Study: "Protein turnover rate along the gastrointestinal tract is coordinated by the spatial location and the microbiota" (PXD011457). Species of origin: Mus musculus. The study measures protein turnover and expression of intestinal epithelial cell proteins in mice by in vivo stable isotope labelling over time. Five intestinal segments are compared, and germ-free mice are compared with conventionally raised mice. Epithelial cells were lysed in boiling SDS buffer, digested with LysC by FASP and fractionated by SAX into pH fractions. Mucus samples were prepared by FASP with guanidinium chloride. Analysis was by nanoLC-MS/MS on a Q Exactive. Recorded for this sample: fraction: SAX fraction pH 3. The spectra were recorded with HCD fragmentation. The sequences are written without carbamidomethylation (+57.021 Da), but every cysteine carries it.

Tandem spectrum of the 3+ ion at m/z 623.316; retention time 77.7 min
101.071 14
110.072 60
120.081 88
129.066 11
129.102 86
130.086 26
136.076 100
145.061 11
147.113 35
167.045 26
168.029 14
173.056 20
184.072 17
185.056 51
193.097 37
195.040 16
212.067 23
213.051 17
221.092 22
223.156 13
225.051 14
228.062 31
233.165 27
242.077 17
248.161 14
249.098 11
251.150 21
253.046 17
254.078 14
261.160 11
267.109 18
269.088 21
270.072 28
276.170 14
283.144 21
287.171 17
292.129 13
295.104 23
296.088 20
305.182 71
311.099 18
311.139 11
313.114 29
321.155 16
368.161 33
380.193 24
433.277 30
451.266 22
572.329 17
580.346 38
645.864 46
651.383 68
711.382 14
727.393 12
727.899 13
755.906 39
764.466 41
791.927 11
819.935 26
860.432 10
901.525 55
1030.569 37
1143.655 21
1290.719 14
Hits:
  NN(+0.98)GAGYFLEHLAFKGTK - fairly confident
  N(+0.98)NGAGYFLEHLAFKGTK - doubtful
Localization is not certain.
Theoretical neutral mass: 1866.9264 Da
Bond coverage: 14 of 16
Protein match: Cytochrome b-c1 complex subunit 1, mitochondrial (Uqcrc1, Q9CZ13)
Taxon: Mus musculus
Observed mass: 1866.926 Da
Order not fixed by the main ion series: N1-N2, G3-A4
Explained peaks (best match):
101.071 int GA-CO
110.072 H immonium
120.081 F immonium
129.066 int GA
129.102 y1-H2O
130.086 y1-NH3
136.076 Y immonium
145.061 int N(+0.98)G-CO
147.113 y1
173.056 int N(+0.98)G
193.097 int GY-CO
212.067 b2-H2O
213.051 b2-NH3
221.092 int GY
223.156 int HL-CO
233.165 int FL-CO
248.161 y2
249.098 int EH-H2O
251.150 int HL
261.160 int FL
267.109 int EH
269.088 b3-H2O
270.072 b3-NH3
276.170 int FK
283.144 int YF-CO
287.171 y3-H2O
292.129 int AGY
305.182 y3
311.139 int YF
368.161 int GYF
380.193 int LEH
433.277 y4
451.266 y8^2
572.329 y10^2
580.346 y5
645.864 y11^2
651.383 y6
727.393 y12^2
727.899 y12^2 isotope
755.906 y13^2
764.466 y7
819.935 y15^2
901.525 y8
1030.569 y9
1143.655 y10
1290.719 y11